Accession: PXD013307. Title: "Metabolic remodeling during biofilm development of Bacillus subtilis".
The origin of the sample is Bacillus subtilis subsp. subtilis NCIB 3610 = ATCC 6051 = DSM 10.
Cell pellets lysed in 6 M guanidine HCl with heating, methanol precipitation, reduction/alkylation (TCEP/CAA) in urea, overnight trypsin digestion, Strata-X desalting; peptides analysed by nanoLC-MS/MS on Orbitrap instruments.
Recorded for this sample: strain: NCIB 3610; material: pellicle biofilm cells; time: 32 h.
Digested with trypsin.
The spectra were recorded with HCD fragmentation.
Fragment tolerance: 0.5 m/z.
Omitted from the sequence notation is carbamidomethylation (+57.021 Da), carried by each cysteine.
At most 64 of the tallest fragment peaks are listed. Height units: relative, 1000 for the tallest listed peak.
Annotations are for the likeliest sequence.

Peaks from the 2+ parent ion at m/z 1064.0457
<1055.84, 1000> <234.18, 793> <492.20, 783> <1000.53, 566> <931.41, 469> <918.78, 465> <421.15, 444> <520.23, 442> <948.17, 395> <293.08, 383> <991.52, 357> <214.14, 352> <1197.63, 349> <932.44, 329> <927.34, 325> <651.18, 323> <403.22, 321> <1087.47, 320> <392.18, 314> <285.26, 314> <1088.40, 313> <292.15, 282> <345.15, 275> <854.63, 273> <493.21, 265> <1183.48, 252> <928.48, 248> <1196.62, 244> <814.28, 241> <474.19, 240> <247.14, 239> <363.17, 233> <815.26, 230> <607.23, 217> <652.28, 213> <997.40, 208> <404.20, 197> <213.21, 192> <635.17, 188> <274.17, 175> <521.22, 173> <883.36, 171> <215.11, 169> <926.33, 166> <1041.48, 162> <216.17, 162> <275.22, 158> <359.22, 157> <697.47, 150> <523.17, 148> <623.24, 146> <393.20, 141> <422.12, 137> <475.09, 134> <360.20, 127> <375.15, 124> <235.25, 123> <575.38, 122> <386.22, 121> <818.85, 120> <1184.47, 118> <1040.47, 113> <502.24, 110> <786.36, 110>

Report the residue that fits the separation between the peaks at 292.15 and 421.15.
Gap: 129.00 | Match: glutamate (E) | Residue mass: 129.04

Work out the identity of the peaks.
234.18,y2 +SK
363.17,y3 +E
492.20,y4 +E
607.23,y5 +D
931.41,y8 +PNI
1087.47,y9 +R
292.15,b2 +KY
421.15,b3 +E
520.23,b4 +V
651.18,b5 +M
814.28,b6 +Y
927.34,b7 +I
1040.47,b8 +I
1196.62,b9 +R
345.15,y3-H2O
474.19,y4-H2O
274.17,b2-H2O
403.22,b3-H2O
502.24,b4-H2O
623.24,a5
786.36,a6
422.12,b3 13C
493.21,y4 13C
521.22,b4 13C
928.48,b7 13C
932.44,y8 13C

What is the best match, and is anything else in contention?
KYEVMYIIRPNIDEESK
Certainty: 99%

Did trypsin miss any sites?
Missed cleavages: 1; C-terminal to K1.

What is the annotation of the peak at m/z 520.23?
m/z 520.23 = b4; the first 4 residues (KYEV), charge 1+.

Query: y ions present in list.
y2, y3, y4, y5, y8 and y9.

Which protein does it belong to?
Small ribosomal subunit protein bS6 (rpsF, P21468), residues 3 to 19.